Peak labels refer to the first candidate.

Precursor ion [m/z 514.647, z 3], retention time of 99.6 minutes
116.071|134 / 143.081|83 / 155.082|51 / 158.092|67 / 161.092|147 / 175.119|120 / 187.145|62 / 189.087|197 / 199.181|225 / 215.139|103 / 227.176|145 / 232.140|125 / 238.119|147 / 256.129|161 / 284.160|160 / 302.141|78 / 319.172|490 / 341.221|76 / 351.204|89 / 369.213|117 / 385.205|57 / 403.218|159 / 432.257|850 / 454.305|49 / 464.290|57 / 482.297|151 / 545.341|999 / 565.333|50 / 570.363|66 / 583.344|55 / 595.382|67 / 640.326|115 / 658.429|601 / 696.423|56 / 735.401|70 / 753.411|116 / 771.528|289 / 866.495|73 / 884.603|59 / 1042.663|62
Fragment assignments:
175.119	y1 +R
232.140	y2 +G
319.172	y3 +S
432.257	y4 +L
545.341	y5 +L
658.429	y6 +I
1042.663	y10
570.363	y11^2+ +P
189.087	b2 +ST
403.218	b4 +IT
158.092	y1-NH3
284.160	b3-H2O
385.205	b4-H2O
640.326	b7-H2O
753.411	b8-H2O
866.495	b9-H2O
161.092	a2
155.082	PG internal
187.145	TI-CO internal
199.181	IL-CO internal
215.139	TI internal
227.176	IL internal
238.119	TPG-H2O internal
256.129	TPG internal
369.213	ITPG internal
482.297	PGTIL internal
595.382	PGTILI internal
Candidates:
1. STITPGTILILLSGR: 99%
Share of listed intensity explained: 83% | Bond coverage: 9 of 14 | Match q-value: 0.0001 | Source protein: 60S ribosomal protein L6 (Esi_0055_0025, D7G468) | Protein's organism: Ectocarpus siliculosus | Order not shown by the fragments: S1-T2, I3-T4, G6-L9

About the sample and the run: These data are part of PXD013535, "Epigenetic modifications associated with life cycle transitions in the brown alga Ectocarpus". The analysed material came from Ectocarpus siliculosus. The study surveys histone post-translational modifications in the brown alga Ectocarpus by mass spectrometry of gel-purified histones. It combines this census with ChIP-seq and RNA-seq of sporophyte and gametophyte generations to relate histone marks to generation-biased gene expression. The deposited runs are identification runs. Experimental condition: strain: Ec32; material: histones from isolated nuclei; extract: acid-extracted histones, SDS-PAGE gel band, protease digest. Digestion of the proteins employed trypsin. Spectra were acquired by HCD fragmentation; the instrument was Q Exactive HF-X.